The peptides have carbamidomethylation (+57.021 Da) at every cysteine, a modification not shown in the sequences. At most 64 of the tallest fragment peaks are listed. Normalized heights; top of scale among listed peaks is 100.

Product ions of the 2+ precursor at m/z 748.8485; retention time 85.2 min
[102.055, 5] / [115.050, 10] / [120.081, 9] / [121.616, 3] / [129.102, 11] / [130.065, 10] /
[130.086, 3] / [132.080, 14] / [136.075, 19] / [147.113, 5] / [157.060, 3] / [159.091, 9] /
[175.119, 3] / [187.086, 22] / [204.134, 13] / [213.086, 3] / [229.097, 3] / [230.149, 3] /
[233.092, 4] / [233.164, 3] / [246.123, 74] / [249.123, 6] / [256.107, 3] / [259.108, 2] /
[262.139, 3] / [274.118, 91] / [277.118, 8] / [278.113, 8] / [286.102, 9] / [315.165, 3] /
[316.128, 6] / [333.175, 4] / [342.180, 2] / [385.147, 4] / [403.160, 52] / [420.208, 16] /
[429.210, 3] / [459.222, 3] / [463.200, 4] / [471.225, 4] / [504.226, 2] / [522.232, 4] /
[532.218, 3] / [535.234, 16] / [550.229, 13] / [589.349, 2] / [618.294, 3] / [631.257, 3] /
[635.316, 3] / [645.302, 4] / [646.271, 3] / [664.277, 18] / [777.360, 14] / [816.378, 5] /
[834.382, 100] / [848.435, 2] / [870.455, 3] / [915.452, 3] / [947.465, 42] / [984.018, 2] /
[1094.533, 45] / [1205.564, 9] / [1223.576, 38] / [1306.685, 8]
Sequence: SWEFLGLEDSEGK 99%
PTMs: none; Explained intensity: 79%; Bond coverage: 11 of 12; Organism: Marchantia polymorpha; Residues whose order the peaks leave open: S1-W2
Ions assigned:
| m/z | ion |
|---|---|
| 102.055 | immonium E |
| 120.081 | immonium F |
| 129.102 | y1-H2O |
| 130.086 | y1-NH3 |
| 147.113 | y1 |
| 159.091 | immonium W |
| 204.134 | y2 |
| 246.123 | a2 |
| 249.123 | int EF-CO |
| 256.107 | b2-H2O |
| 259.108 | int EF-H2O |
| 274.118 | b2 |
| 277.118 | int EF |
| 315.165 | y3-H2O |
| 316.128 | int WE |
| 333.175 | y3 |
| 385.147 | b3-H2O |
| 403.160 | b3 |
| 420.208 | y4 |
| 522.232 | a4 |
| 532.218 | b4-H2O |
| 535.234 | y5 |
| 550.229 | b4 |
| 645.302 | b5-H2O |
| 646.271 | y6-H2O |
| 664.277 | y6 |
| 777.360 | y7 |
| 816.378 | y8-H2O |
| 834.382 | y8 |
| 947.465 | y9 |
| 1094.533 | y10 |
| 1205.564 | y11-H2O |
| 1223.576 | y11 |

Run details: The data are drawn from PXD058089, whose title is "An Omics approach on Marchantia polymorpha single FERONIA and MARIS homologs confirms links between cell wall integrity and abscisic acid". The sample was prepared from Marchantia polymorpha. The peptides result from digestion with trypsin. The mass spectrometer used was Q Exactive Plus, with HCD as the fragmentation method.